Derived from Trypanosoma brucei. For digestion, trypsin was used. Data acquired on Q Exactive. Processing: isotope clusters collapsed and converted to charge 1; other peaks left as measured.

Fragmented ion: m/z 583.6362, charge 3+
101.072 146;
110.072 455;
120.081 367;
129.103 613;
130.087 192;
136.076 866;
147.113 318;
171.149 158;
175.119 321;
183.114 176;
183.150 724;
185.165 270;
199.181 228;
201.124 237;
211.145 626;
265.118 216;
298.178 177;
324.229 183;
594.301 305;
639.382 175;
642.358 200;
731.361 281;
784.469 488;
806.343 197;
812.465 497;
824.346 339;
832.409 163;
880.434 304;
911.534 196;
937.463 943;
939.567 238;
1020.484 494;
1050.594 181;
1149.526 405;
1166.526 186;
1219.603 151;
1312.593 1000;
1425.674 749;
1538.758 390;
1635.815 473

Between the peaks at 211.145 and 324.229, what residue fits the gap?
The match is leucine or isoleucine (L/I): gap 113.084, residue mass 113.084.

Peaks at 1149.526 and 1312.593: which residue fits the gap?
That is a gap of 163.067, so it matches tyrosine (Y) (residue mass 163.063).

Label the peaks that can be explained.
175.12 [y1]; 594.30 [y4]; 731.36 [y5]; 832.41 [y6]; 1020.48 [y8]; 1149.53 [y9]; 1312.59 [y10]; 1425.67 [y11]; 1538.76 [y12]; 1635.82 [y13]; 211.15 [b2]; 324.23 [b3]; 183.15 [a2]; 101.07 [Imm-Q]; 110.07 [Imm-H]; 136.08 [Imm-Y]

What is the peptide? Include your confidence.
1. LPLIYESTTHYQQR (99%)